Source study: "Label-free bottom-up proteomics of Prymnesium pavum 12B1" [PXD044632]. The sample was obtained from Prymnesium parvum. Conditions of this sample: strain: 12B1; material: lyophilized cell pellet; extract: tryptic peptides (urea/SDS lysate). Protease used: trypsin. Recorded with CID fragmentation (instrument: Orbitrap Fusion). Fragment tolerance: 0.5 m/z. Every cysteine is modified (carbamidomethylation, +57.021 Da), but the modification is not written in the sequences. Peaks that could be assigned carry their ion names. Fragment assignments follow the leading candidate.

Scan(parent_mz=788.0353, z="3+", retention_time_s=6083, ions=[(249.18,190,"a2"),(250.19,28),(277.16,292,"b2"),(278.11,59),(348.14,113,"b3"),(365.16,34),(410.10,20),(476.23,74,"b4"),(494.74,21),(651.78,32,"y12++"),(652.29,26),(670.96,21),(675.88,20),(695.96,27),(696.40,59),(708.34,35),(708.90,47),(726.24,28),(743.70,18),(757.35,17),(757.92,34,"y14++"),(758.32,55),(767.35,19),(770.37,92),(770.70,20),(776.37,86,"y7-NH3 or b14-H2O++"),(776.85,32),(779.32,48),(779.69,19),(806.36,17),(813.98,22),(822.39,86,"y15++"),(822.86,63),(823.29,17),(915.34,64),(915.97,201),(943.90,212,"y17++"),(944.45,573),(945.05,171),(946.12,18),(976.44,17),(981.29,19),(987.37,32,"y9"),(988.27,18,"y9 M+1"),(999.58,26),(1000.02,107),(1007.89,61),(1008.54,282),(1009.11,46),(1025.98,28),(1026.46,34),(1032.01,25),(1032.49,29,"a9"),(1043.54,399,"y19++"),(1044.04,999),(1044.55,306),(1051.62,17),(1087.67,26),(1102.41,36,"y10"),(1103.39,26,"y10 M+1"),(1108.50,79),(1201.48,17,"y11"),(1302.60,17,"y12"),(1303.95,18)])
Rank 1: FEAQGWEVLTVDGHDMEAVTK (prob. 99%)
Modifications: none
Theoretical neutral mass: 2361.0947 Da
Error: -4.5 ppm
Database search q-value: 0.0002
Precursor neutral mass: 2361.084 Da
Residues the ladder does not order: F1-E2, G5-W6, V8-L9, G13-K21